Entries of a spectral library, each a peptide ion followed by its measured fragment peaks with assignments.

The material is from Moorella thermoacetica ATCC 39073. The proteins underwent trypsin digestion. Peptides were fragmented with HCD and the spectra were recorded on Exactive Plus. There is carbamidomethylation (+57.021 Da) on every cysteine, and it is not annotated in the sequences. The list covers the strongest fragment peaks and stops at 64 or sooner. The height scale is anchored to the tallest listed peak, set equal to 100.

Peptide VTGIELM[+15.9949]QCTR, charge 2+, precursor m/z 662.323
953.42  100 <y7>
240.13  80 <b3-H2O>
889.42  72 <y7-CH4SO>
173.13  70 <a2>
214.16  67
824.38  66 <y6>
711.29  56 <y5>
201.12  55 <b2>
143.12  52
1059.53  51 <y9-CH4SO>
1123.52  51 <y9>
175.12  44 <y1>
564.26  43 <y4>
653.40  42
343.23  42
1082.66  41
760.38  40 <y6-CH4SO>
129.10  39
653.89  38
513.34  36
698.46  32
128.11  29
197.13  29
258.14  28 <b3>
147.11  28
811.54  27
242.15  27
647.29  26 <y5-CH4SO>
296.16  26
436.20  26 <y3>
171.11  24
1011.62  20
196.14  19
131.08  19
401.20  18 <int TGIE>
110.07  15
159.08  15
367.20  15
272.16  15 <int TGI>
313.19  15
183.11  15 <b2-H2O>
276.17  14 <y2>
940.58  14
130.09  14
300.16  13 <int GIE>
224.14  13
201.09  13
541.83  12
243.13  11
272.12  11
136.08  11
295.18  11
268.17  11
496.24  10
1066.51  10 <y8>
317.22  9
290.15  9
101.07  9 <immonium Q>
169.13  9
246.18  9
244.17  9
367.24  8
372.16  8
935.40  8 <y7-H2O>
Reliability: 99%